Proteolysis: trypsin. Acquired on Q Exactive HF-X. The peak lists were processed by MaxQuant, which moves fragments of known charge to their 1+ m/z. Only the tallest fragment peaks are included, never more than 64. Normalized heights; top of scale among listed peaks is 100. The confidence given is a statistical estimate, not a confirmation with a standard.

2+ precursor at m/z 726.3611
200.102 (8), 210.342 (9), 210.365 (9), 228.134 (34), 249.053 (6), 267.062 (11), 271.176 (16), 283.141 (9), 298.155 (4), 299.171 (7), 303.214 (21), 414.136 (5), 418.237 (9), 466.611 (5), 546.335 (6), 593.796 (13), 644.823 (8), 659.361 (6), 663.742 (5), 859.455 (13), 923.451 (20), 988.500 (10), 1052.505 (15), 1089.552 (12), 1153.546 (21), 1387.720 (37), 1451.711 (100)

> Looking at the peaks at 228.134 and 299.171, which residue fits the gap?
The match is alanine (A): gap 71.037, residue mass 71.037.

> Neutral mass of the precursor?
(m/z − 1.00728) × 2 = 1450.708 Da.

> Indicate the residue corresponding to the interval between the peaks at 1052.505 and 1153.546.
That is a gap of 101.041, so it matches threonine (T) (residue mass 101.048).

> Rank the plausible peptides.
VGAATETEM(+15.99)KDRK
Match confidence: 99%
Alternative assignments: none

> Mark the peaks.
precursor at 1451.711; b3 at 228.134; y2 at 303.214; y9 at 1153.546; y7 at 923.451; a4 at 271.176; y8 at 1052.505; y9-CH4SO at 1089.552; y8-CH4SO at 988.500; y3 at 418.237; internal-GAA at 200.102; b4 at 299.171; y4 at 546.335

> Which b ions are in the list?
b3 and b4.